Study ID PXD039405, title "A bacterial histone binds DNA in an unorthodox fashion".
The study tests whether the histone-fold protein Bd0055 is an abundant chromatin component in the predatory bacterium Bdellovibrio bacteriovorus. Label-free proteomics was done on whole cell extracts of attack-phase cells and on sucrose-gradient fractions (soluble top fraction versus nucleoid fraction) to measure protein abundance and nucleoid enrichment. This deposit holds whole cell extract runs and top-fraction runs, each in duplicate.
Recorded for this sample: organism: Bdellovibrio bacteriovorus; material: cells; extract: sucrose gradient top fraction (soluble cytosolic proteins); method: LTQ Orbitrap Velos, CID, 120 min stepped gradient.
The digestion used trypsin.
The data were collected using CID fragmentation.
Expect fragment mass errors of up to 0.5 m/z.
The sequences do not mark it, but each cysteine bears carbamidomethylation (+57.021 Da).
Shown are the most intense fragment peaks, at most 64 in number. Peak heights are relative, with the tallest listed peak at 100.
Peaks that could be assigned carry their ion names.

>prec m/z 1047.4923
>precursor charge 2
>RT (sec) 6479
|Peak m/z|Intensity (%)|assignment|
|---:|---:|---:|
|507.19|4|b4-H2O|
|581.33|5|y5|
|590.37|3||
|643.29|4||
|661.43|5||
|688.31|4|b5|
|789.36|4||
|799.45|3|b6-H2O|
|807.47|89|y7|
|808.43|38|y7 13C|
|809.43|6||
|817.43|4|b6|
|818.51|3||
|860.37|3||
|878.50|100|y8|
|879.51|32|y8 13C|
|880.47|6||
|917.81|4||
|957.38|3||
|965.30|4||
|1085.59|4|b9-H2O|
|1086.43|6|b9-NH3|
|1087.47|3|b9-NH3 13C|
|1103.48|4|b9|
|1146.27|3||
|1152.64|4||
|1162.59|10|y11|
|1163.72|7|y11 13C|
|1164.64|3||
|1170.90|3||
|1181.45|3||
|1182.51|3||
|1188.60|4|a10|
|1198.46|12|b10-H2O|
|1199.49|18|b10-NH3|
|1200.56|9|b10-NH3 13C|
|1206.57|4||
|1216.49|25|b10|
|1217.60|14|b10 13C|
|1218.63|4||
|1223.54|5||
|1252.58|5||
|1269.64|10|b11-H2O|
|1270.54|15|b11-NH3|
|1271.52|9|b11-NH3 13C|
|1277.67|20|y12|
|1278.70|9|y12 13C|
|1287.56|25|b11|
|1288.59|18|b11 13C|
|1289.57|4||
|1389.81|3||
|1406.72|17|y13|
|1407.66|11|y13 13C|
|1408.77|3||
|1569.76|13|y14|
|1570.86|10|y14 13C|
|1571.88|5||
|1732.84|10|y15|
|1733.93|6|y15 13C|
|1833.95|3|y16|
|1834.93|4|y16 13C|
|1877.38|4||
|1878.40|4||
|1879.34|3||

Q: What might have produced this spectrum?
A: {"M[+15.9949]ITYYEDNGIAPETYVAK": 0.99}

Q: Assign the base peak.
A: m/z 878.50 is y8: the last 8 residues (APETYVAK), charge 1+.

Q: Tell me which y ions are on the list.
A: y5, y7, y8, y11, y12, y13, y14, y15 and y16.

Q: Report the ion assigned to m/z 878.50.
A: The signal at m/z 878.50 corresponds to y8, namely the last 8 residues (APETYVAK), charge 1+.